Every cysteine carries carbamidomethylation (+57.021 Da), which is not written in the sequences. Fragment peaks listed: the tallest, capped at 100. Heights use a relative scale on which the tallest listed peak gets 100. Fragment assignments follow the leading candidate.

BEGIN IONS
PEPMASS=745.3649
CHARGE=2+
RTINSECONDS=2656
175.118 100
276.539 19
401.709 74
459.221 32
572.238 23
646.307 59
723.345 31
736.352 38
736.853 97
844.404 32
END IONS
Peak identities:
- 175.118: y1
- 646.307: y6
- 736.352: precursor-H2O++
- 736.853: precursor-NH3++
- 844.404: b8
Candidate: RGSITVDDEGTPSR
Confidence: low
Other candidates: none

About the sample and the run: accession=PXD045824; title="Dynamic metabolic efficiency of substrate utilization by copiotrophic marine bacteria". Species listed for the study: Alteromonas macleodii and Ruegeria pomeroyi DSS-3. The sample: strain: DSS-3; material: cells; medium: acetate. Digestion protease: trypsin. The peptides were measured on Orbitrap Fusion.